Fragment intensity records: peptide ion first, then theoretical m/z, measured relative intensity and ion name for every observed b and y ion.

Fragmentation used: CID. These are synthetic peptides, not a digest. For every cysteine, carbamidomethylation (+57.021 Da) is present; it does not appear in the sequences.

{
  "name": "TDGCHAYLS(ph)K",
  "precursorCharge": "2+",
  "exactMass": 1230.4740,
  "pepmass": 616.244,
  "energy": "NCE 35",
  "mz": [217.082,274.103,314.111,403.150,427.195,434.134,459.692,479.696,508.207,543.192,565.720,571.193,590.259,642.230,661.296,798.355,805.293,918.377,1015.407,1085.376],
  "ab": [30,10,50,20,20,30,999,20,410,40,60,110,70,60,40,20,100,150,10,20],
  "ann": ["b2+","b3+","y2+","b7++","y3+","b4+","b8++","y7++","y8++","b9++","y9++","b5+","y4+","b6+","y5+","y6+","b7+","b8+","y8+","b9+"]
}

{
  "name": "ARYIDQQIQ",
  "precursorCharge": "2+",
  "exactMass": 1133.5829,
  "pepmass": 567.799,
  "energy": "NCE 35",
  "mz": [228.146,260.160,388.219,391.209,438.222,494.764,504.293,516.278,532.280,619.320,631.305,747.378,875.437,907.452,988.521],
  "ab": [30,190,80,40,140,470,300,70,130,120,110,170,330,100,999],
  "ann": ["b2+","y2+","y3+","b3+","b7++","b8++","b4+","y4+","y8++","b5+","y5+","b6+","b7+","y7+","b8+"]
}

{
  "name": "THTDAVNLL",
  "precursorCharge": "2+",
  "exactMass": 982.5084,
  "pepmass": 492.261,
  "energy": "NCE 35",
  "mz": [228.098,245.186,359.229,370.172,426.714,441.738,458.297,526.226,625.294,739.337,852.421],
  "ab": [60,80,110,70,999,30,10,50,240,370,210],
  "ann": ["b4++","y2+","y3+","b7++","b8++","y8++","y4+","b5+","b6+","b7+","b8+"]
}

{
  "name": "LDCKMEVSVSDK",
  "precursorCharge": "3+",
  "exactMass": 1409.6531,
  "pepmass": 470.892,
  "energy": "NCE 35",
  "mz": [147.113,175.090,224.624,229.118,262.140,268.140,317.674,324.646,349.172,382.195,389.149,438.701,447.715,448.240,482.217,511.763,517.244,531.752,535.272,575.268,591.778,632.781,634.341,648.284,649.292,763.383,777.327,876.395,963.427],
  "ab": [30,20,10,120,20,40,20,40,110,10,80,170,30,170,40,20,30,30,360,30,999,110,80,50,669,50,90,30,10],
  "ann": ["y1+","y3++","y4++","b2+","y2+","y5++","y6++","b5++","y3+","y7++","b3+","b7++","y8++","y4+","b8++","y9++","b4+","b9++","y5+","b10++","y10++","b11++","y6+","b5+","y11++","y7+","b6+","b7+","b8+"]
}

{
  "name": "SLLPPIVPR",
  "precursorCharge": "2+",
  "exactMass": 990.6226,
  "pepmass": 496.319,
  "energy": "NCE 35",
  "mz": [201.123,291.192,314.207,339.719,396.261,411.260,581.377,621.397,678.430,791.514],
  "ab": [70,20,120,999,200,10,30,10,280,40],
  "ann": ["b2+","y5++","b3+","y6++","y7++","b4+","y5+","b6+","y6+","y7+"]
}

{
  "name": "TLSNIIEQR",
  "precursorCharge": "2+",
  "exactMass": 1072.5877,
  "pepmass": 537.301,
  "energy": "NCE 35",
  "mz": [175.119,215.139,302.171,303.178,416.214,430.235,432.220,486.777,529.298,545.304,642.382,658.388,771.425,772.431,859.463,899.483],
  "ab": [30,230,40,180,40,140,410,40,230,719,100,120,40,140,999,30],
  "ann": ["y1+","b2+","b3+","y2+","b4+","y7++","y3+","y8++","b5+","y4+","b6+","y5+","b7+","y6+","y7+","b8+"]
}

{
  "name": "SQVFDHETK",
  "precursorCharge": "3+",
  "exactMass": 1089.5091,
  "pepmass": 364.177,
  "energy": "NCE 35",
  "mz": [216.098,248.160,257.635,315.166,388.682,422.185,438.217,502.246,514.262,629.289],
  "ab": [160,50,30,30,130,20,999,20,10,30],
  "ann": ["b2+","y2+","y4++","b3+","y6++","b7++","y7++","y8++","y4+","y5+"]
}

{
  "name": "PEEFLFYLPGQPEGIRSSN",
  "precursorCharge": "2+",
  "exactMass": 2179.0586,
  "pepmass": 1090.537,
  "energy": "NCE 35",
  "mz": [356.145,463.226,503.214,571.283,616.298,633.331,763.366,859.427,926.429,937.478,987.485,1024.510,1039.514,1042.010,1044.507,1136.566,1141.560,1193.588,1254.644,1321.646,1417.707,1418.699,1547.742,1564.775,1677.859,1717.847],
  "ab": [30,20,40,10,60,40,90,270,200,20,20,30,380,60,40,10,999,10,240,120,150,140,30,90,20,10],
  "ann": ["b3+","y4+","b4+","y11++","b5+","y6+","b6+","y8+","b7+","b16++","y9+","b18++","b8+","y18++","y10+","b9+","y11+","b10+","y12+","b11+","y13+","b12+","b13+","y14+","y15+","b15+"]
}

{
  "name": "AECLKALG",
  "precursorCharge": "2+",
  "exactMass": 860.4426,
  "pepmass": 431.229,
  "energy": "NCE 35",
  "mz": [189.123,201.087,260.160,331.189,337.171,361.118,388.255,393.713,395.710,474.202,501.340,602.297,661.370,673.334,786.418],
  "ab": [60,360,20,320,20,240,170,869,70,110,320,80,999,240,70],
  "ann": ["y2+","b2+","y3+","y6++","b6++","b3+","y4+","b7++","y7++","b4+","y5+","b5+","y6+","b6+","b7+"]
}

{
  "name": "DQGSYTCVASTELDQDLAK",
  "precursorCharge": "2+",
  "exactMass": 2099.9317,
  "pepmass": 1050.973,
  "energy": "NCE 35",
  "mz": [331.234,388.146,446.261,551.210,574.320,595.799,652.257,689.346,725.348,775.872,802.430,812.288,857.404,900.920,911.356,929.430,931.473,982.393,993.460,1032.521,1069.426,1119.553,1170.473,1190.590,1289.658,1299.516,1412.600,1449.689,1527.627,1550.737,1655.685,1713.800,1770.712,1800.832,1857.854,1883.796,1954.833],
  "ab": [30,20,70,40,100,30,70,270,40,50,390,60,80,50,300,230,400,270,110,559,50,869,60,999,280,50,120,300,70,280,40,80,50,10,10,40,30],
  "ann": ["y3+","b4+","y4+","b5+","y5+","y11++","b6+","y6+","y13++","y14++","y7+","b7+","y15++","y16++","b8+","y17++","y8+","b9+","y18++","y9+","b10+","y10+","b11+","y11+","y12+","b12+","b13+","y13+","b14+","y14+","b15+","y15+","b16+","y16+","y17+","b17+","b18+"]
}

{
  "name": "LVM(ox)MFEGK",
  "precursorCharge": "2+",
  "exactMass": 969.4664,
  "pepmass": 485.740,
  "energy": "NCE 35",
  "mz": [204.134,213.160,333.177,360.195,379.664,429.198,480.245,611.286,638.304,758.321,767.347,857.390],
  "ab": [70,190,30,100,160,90,40,190,20,999,70,40],
  "ann": ["y2+","b2+","y3+","b3+","y6++","y7++","y4+","y5+","b5+","y6+","b6+","y7+"]
}

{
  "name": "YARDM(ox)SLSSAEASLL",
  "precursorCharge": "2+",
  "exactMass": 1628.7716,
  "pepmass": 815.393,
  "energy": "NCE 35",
  "mz": [245.186,332.218,391.209,403.255,470.713,506.236,514.229,532.298,549.748,603.335,614.269,649.788,653.271,690.367,693.304,698.343,733.861,749.846,777.399,853.387,890.483,940.419,977.515,1027.451,1098.488,1124.550,1227.531,1239.577,1298.568,1385.600],
  "ab": [31,46,46,46,15,46,31,77,31,31,123,353,92,46,522,15,31,999,92,261,31,169,31,108,230,31,261,15,277,138],
  "ann": ["y2+","y3+","b3+","y4+","b8++","b4+","b9++","y5+","b10++","y6+","b11++","b12++","b5+","y7+","b13++","y13++","y14++","b14++","y8+","b7+","y9+","b8+","y10+","b9+","b10+","y11+","b11+","y12+","b12+","b13+"]
}

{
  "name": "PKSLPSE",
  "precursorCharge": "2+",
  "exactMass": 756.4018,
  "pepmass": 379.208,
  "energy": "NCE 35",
  "mz": [148.060,226.155,235.092,305.682,313.187,330.682,332.145,426.271,445.229,523.324,532.261,610.356,660.356],
  "ab": [337,169,221,91,65,13,999,506,52,169,39,441,117],
  "ann": ["y1+","b2+","y2+","b6++","b3+","y6++","y3+","b4+","y4+","b5+","y5+","b6+","y6+"]
}

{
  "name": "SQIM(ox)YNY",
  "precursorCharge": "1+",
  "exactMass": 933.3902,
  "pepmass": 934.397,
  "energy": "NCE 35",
  "mz": [329.182,459.187,476.217,606.223,639.281,719.307,753.324,847.365],
  "ab": [70,130,450,490,769,819,999,20],
  "ann": ["b3+","y3+","b4+","y4+","b5+","y5+","b6+","y6+"]
}